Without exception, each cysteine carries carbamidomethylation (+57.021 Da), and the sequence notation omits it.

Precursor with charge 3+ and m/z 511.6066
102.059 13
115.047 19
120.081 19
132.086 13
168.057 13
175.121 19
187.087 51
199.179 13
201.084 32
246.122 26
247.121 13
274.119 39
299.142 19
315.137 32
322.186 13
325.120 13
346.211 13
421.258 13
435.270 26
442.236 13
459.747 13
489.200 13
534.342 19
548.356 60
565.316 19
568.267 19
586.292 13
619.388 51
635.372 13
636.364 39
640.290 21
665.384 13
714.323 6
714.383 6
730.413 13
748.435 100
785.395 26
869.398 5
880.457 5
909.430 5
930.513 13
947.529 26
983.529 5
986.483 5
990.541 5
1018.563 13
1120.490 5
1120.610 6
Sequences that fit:
* AENVTAAQEALLFR - 99%
Elemental formula: C67H109N19O22
Monoisotopic mass: 1531.7995 Da
Share of listed intensity explained: 46%
Cleavages seen: 9 of 13
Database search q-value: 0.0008
From protein: Fructose-bisphosphate aldolase (LOC101496901, A0A1S2YNM8)
Protein positions: 354-367
Neutral mass: 1531.798 Da
Order taken from the database: A1-E2, N3-T5, A7-Q8
Marked peaks: 120.081 = imm. F; 175.121 = y1; 201.084 = b2; 322.186 = y2; 435.270 = y3; 548.356 = y4; 568.267 = b6-H2O; 586.292 = b6; 619.388 = y5; 640.290 = b7-NH3; 730.413 = y6-H2O; 748.435 = y6; 930.513 = y8-NH3; 947.529 = y8; 1018.563 = y9

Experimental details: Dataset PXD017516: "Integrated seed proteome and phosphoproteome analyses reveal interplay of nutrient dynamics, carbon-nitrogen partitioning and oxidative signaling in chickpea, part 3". Organism(s): Cicer arietinum. Protease: trypsin. The instrument in this experiment was TripleTOF 6600.